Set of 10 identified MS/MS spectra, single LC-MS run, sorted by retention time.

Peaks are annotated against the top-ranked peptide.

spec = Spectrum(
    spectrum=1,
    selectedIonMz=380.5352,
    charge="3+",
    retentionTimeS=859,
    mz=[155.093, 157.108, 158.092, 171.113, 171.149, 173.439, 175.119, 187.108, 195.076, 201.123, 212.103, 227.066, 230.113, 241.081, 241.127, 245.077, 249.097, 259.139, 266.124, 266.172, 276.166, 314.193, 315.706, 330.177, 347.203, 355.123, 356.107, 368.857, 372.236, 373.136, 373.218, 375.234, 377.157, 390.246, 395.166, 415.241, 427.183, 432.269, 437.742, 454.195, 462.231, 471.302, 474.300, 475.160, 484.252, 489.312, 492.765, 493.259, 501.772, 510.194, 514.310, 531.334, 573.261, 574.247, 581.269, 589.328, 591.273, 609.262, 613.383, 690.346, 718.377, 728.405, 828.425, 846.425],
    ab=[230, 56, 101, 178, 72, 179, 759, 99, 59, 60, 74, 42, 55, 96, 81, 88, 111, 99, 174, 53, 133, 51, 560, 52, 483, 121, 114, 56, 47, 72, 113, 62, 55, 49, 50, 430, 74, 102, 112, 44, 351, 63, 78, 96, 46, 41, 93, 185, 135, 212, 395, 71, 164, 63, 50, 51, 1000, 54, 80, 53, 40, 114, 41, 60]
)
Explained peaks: y_1 +R at 175.119; y_3 +TR at 432.269; y_4 +V at 531.334; y_4^2 at 266.172; y_5^2 +V at 315.706; y_6^2 +D at 373.218; y_7^2 +E at 437.742; y_8^2 +Q at 501.772; b_2 +HQ at 266.124; b_3 +E at 395.166; b_4 +D at 510.194; b_5 +V at 609.262; y_1-18 at 157.108; y_1-17 at 158.092; y_2-17 at 314.193; y_3-17 at 415.241; y_4-17 at 514.310; y_5-17 at 613.383; y_6-17 at 728.405; y_8-18^2 at 492.765; y_8-17^2 at 493.259; b_2-17 at 249.097; b_3-18 at 377.157; a_5 at 581.269; int VT at 201.123; int ED-18 at 227.066; int ED at 245.077; int QED-18 at 355.123; int QED at 373.136
Top candidate: HQEDVVTRR
Confidence: 99%
Elemental formula: C46H78N18O16
Intensity explained: 50%
Order not shown by the fragments: T7-R8
Likely also present: AVEDATR (2+, m/z 381.19): b_2 at 171.113; y_2 at 276.166; y_3 at 347.203; y_4 at 462.231; y_5 at 591.273; y_6 at 690.346

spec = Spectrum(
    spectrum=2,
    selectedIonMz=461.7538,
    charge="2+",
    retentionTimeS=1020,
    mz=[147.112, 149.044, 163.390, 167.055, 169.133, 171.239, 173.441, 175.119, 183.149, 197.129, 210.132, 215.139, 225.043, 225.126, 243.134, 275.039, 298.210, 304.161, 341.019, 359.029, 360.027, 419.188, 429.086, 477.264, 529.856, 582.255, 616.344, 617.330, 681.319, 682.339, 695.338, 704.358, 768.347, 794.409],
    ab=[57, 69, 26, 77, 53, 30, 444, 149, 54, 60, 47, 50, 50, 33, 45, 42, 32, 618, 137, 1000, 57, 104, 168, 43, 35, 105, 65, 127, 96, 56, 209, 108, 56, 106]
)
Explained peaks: y_1 +R at 175.119; y_2 +E at 304.161; y_3 +D at 419.188; y_4 +Y at 582.255; y_5 +I at 695.338; y_6 +V at 794.409
Top candidate: KVIYDER
Confidence: 99%
Elemental formula: C41H67N11O13
Intensity explained: 29%
Order not shown by the fragments: none

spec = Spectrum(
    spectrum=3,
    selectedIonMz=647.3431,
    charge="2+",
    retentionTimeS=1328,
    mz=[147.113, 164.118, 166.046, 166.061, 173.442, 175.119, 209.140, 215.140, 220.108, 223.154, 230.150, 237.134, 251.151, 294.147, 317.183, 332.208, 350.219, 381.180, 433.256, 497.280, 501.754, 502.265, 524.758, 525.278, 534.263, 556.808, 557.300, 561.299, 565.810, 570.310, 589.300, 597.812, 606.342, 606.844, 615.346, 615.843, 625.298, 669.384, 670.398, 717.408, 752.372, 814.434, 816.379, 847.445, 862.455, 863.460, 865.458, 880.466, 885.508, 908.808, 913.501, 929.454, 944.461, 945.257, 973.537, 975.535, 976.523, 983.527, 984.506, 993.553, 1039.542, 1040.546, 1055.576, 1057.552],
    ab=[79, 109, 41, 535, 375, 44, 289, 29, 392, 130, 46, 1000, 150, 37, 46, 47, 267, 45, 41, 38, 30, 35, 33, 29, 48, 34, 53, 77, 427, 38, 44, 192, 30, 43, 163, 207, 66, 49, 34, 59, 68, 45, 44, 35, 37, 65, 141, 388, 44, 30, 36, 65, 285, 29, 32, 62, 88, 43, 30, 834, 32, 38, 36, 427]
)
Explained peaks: y_1 +K at 147.113; y_2 +M[+15.9949] at 294.147; y_3 +S at 381.180; y_5 +PF at 625.298; y_7 +YR at 944.461; y_8 +L at 1057.552; y_9^2 +H at 597.812; b_2 +VH at 237.134; b_3 +L at 350.219; b_5 +YR at 669.384; b_7 +PF at 913.501; y_2-64 at 230.150; y_3-64 at 317.183; y_5-64 at 561.299; y_6-64 at 717.408; y_7-64 at 880.466; y_8-64 at 993.553; y_8-18 at 1039.542; y_9-64^2 at 565.810; y_9-17^2 at 589.300; b_3-18 at 332.208; b_8-17 at 983.527; a_2 at 209.140; a_7 at 885.508; precursor-64^2 at 615.346; int LYR at 433.256; int HLYR at 570.310; precursor-64^2+i at 615.843; y_8-18+i at 1040.546
Top candidate: VHLYRPFSM[+15.9949]K
Confidence: 99%
Elemental formula: C60H92N16O14S
Intensity explained: 64%
Order not shown by the fragments: Y4-R5, P6-F7

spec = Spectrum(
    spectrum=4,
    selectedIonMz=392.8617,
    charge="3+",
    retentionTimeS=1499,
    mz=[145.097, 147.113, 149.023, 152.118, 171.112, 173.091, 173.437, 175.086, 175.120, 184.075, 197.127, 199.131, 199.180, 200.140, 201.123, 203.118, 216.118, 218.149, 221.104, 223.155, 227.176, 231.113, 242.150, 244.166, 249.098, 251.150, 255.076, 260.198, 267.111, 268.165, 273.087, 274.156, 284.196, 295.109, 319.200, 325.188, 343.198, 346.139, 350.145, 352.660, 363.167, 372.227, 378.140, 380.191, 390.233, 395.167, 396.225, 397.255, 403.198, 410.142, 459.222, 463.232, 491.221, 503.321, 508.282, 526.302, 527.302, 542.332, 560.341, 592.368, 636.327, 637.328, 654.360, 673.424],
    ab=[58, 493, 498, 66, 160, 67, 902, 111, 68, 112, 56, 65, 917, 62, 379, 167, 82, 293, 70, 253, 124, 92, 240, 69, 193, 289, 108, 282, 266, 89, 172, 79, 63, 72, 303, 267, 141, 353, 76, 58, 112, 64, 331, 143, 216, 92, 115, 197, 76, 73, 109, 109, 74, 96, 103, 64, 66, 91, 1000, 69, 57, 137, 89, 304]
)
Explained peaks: y_1 +K at 147.113; y_2 +L at 260.198; y_3 +H at 397.255; y_3^2 at 199.131; y_4 +E at 526.302; y_5 +Q at 654.360; b_2 +M[+15.9949]F at 295.109; b_3 +D at 410.142; y_4-18 at 508.282; y_5-17 at 637.328; b_2-64 at 231.113; b_3-64 at 346.139; b_4-64 at 459.222
Top candidate: M[+15.9949]FDIQEHLK
Confidence: 90%
Elemental formula: C52H81N13O16S
Intensity explained: 18%
Order not shown by the fragments: M1-F2

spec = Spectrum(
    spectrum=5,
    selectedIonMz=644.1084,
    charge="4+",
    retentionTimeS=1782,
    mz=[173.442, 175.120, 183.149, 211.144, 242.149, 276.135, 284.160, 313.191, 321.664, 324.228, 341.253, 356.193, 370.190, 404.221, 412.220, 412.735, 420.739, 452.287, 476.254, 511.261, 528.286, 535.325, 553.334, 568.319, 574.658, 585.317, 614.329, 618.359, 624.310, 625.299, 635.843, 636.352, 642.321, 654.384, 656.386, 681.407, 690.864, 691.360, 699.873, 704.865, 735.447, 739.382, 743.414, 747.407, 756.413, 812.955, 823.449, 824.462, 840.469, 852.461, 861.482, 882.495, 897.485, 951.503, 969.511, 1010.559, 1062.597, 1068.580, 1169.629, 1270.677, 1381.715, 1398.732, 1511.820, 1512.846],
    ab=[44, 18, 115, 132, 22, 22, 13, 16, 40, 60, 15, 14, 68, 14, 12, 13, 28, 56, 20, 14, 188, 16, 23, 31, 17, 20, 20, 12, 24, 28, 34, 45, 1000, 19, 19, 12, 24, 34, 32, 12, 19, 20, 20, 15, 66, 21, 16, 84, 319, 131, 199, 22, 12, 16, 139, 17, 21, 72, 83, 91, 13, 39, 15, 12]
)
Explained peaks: y_1 +R at 175.120; y_5 at 656.386; y_6 +S at 743.414; y_7 +P at 840.469; y_7^2 at 420.739; y_8 +E at 969.511; y_9 +V at 1068.580; y_10 +T at 1169.629; y_10^2 at 585.317; y_11 +T at 1270.677; y_11^2 at 635.843; y_12 +Q at 1398.732; y_12^2 at 699.873; y_13 +L at 1511.820; y_13^2 at 756.413; y_14^2 +L at 812.955; y_15^2 +P at 861.482; y_15^3 at 574.658; b_5 at 642.321; b_5^2 at 321.664; b_6^2 +P at 370.190; b_7 +L at 852.461; b_9 +PL at 1062.597; y_4-17 at 511.261; y_7-17 at 823.449; y_8-18 at 951.503; y_8-18^2 at 476.254; y_12-17 at 1381.715; y_12-18^2 at 690.864; y_12-17^2 at 691.360; y_13-18^2 at 747.407; b_5-18 at 624.310; b_5-17 at 625.299; a_5 at 614.329; a_7 at 824.462; int PL-28 at 183.149; int PL at 211.144; int LQ at 242.149; int LPL at 324.228; int PLLQ at 452.287; int PLLQT at 553.334; int PLLQTT at 654.384
Top candidate: ERIENPLPLLQTTVEPSKPQQR
Confidence: 99%
Elemental formula: C112H189N33O36
Intensity explained: 85%
Order not shown by the fragments: E1-N5, K18-Q21
Likely also present: FQLTDIPPAQR (2+, m/z 643.35): b_2 at 276.135; y_5 at 568.319; y_6 at 681.407; y_8 at 897.485; y_9 at 1010.559

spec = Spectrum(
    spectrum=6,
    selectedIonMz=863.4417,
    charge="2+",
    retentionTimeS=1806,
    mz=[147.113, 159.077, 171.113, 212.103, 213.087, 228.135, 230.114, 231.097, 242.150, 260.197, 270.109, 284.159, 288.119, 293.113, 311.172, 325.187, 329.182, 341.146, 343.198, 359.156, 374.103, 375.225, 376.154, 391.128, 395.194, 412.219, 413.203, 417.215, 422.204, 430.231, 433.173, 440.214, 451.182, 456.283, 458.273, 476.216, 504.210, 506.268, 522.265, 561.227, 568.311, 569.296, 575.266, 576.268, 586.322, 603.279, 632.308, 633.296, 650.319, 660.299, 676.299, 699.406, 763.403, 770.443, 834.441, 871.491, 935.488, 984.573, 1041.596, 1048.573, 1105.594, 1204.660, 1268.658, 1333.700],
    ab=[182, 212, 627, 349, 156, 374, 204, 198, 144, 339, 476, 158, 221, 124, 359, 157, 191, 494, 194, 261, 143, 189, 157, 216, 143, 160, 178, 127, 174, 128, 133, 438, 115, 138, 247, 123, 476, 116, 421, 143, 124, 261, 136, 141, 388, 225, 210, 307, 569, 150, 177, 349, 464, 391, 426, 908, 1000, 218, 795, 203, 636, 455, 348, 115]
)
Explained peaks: y_1 +K at 147.113; y_2 +I at 260.197; y_3 +D at 375.225; y_4 +M[+15.9949] at 522.265; y_5 +Q at 650.319; y_6 +I at 763.403; y_7 +A at 834.441; y_8 +T at 935.488; y_9 +I at 1048.573; y_10 +G at 1105.594; y_11 +Y at 1268.658; b_2 +VA at 171.113; b_3 +G at 228.135; b_4 +T at 329.182; y_5-64 at 586.322; y_5-18 at 632.308; y_5-17 at 633.296; y_6-64 at 699.406; y_7-64 at 770.443; y_8-64 at 871.491; y_9-64 at 984.573; y_10-64 at 1041.596; y_11-64 at 1204.660; y_12-64 at 1333.700; b_4-18 at 311.172; b_5-18 at 440.214; b_6-18 at 603.279; b_7-18 at 660.299; int GT at 159.077; int AGT-18 at 212.103; int TE-18 at 213.087; int AGT at 230.114; int TE at 231.097; int IQ at 242.150; int GTE-18 at 270.109; int GTE at 288.119; int EY at 293.113; int GITA at 343.198; int AGTE at 359.156; int M[+15.9949]DI at 376.154; int QM[+15.9949]D at 391.128; int GTEY at 451.182; int IQM[+15.9949]D at 504.210
Top candidate: VAGTEYGITAIQM[+15.9949]DIK
Confidence: 99%
Elemental formula: C75H124N18O26S
Intensity explained: 80%
Order not shown by the fragments: V1-A2

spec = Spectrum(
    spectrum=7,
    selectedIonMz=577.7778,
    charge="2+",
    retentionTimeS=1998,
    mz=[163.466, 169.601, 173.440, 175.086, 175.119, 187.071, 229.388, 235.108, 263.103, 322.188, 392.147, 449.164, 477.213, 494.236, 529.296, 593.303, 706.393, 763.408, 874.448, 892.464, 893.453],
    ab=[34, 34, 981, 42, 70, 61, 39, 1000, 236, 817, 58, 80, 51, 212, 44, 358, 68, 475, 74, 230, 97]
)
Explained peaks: y_1 +R at 175.119; y_2 +F at 322.188; y_4 +GD at 494.236; y_5 +V at 593.303; y_6 +I at 706.393; y_7 +G at 763.408; y_8 +E at 892.464; b_2 +DF at 263.103; b_3 +E at 392.147; b_4 +G at 449.164; y_4-17 at 477.213; y_8-18 at 874.448; a_2 at 235.108; int EG at 187.071
Top candidate: DFEGIVGDFR
Confidence: 99%
Elemental formula: C52H75N13O17
Intensity explained: 75%
Order not shown by the fragments: D1-F2, G7-D8

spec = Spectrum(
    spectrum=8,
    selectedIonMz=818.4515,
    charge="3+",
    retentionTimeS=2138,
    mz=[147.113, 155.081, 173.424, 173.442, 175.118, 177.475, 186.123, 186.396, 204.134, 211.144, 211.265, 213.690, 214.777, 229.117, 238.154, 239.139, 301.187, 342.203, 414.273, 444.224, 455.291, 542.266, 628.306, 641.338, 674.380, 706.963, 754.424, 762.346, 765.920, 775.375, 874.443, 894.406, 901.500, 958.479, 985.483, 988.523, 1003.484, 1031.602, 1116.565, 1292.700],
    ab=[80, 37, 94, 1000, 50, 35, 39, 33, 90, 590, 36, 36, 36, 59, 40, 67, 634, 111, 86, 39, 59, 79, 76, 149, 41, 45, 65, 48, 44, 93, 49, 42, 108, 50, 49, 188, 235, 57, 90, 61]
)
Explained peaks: y_1 +R at 175.118; y_4 +HET at 542.266; y_5 +V at 641.338; y_6 +I at 754.424; y_7 +F at 901.500; y_8 +S at 988.523; b_2 +LD at 229.117; b_3 +I at 342.203; b_4 +L at 455.291
Top candidate: LDILINKEQVDALSFIVHETR
Confidence: 90%
Elemental formula: C110H181N29O34
Intensity explained: 18%
Order not shown by the fragments: L1-D2, I5-L13, H18-T20

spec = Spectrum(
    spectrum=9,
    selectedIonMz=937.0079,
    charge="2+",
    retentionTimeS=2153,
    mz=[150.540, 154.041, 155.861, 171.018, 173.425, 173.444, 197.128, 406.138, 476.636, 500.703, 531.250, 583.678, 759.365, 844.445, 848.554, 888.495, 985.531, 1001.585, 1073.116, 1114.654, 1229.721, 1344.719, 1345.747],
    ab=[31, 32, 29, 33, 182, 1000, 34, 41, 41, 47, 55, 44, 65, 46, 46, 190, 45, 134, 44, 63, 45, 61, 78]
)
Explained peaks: y_8 at 888.495; y_9 +L at 1001.585; y_10 +I at 1114.654; y_12 +DD at 1344.719; y_15^2 +ETL at 844.445; b_7 at 759.365; b_9 +IL at 985.531
Top candidate: KGETLDDILPEAFAVVR
Confidence: 90%
Elemental formula: C84H137N21O27
Intensity explained: 25%
Order not shown by the fragments: K1-G2, E3-L5, P10-R17

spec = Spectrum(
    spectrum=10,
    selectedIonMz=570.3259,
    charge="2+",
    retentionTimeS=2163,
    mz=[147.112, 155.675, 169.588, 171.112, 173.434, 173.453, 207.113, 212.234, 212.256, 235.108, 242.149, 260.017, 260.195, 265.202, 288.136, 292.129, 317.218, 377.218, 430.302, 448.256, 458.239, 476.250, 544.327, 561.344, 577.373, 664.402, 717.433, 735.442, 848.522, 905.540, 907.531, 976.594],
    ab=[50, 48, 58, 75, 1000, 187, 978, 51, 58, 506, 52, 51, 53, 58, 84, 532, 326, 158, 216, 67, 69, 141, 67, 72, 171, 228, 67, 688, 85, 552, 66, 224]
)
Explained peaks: y_1 +K at 147.112; y_2 +L at 260.195; y_3 +G at 317.218; y_4 +L at 430.302; y_5 +F at 577.373; y_6 +S at 664.402; y_7 +A at 735.442; y_8 +I at 848.522; y_9 +G at 905.540; y_10 +A at 976.594; b_2 +YA at 235.108; b_3 +G at 292.129; b_5 +IA at 476.250; y_7-18 at 717.433; b_5-18 at 458.239; a_2 at 207.113; a_5 at 448.256; int GI at 171.112; int AGI at 242.149
Top candidate: YAGIASFLGLK
Confidence: 99%
Elemental formula: C55H86N12O14
Intensity explained: 72%
Order not shown by the fragments: none

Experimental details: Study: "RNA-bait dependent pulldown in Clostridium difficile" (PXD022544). Origin (species): Clostridioides difficile 630. The protease here was trypsin. The spectra come from Orbitrap Fusion, and fragmentation was by HCD.